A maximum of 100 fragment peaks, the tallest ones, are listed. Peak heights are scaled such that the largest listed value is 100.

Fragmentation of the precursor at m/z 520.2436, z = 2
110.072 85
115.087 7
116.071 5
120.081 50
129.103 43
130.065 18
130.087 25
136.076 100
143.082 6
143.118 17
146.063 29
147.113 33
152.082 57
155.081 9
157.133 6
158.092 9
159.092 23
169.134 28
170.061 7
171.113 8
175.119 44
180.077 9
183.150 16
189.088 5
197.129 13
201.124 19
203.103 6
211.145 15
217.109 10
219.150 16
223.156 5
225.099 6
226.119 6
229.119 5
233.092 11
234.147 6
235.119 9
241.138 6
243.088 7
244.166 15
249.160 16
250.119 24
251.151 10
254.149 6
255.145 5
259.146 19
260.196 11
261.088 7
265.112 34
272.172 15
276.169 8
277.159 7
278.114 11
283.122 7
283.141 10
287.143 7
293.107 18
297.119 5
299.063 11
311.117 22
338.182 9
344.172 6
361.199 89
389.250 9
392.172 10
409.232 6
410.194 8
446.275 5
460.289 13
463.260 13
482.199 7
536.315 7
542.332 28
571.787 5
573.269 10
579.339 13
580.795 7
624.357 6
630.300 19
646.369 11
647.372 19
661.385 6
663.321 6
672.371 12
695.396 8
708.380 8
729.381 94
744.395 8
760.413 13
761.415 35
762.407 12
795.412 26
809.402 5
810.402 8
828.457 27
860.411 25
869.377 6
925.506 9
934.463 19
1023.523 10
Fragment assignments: y2 361.20, immonium H 110.07, a1 152.08, y1 175.12, y7 860.41, immonium W 159.09, b2 311.12, y5 630.30, b2-H2O 293.11, b3-H2O 392.17, b1 180.08, y1-NH3 158.09, a2 283.12, y4++ 287.14, y2-NH3 344.17, VGP internal 254.15
Call: (ac)-HMVGPDWR (prob. 85%)
Modified residues: acetylation on the N-terminus; Error: +2.0 ppm; Matched intensity: 26%; Bond coverage: 6 of 7; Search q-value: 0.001; Protein: 5'-nucleotidase domain-containing protein 2 (NT5DC2, Q9H857); Position in protein: 281-288; Organism: Homo sapiens; Observed mass: 1038.473 Da

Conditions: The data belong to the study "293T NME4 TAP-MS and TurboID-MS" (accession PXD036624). Organism: Homo sapiens. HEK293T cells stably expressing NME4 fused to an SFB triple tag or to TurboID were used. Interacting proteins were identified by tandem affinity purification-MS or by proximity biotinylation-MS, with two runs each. Experimental condition: strain: HEK293T; material: cells; treatment: bait: NME4. Digestion: trypsin. Acquired on Q Exactive HF with HCD.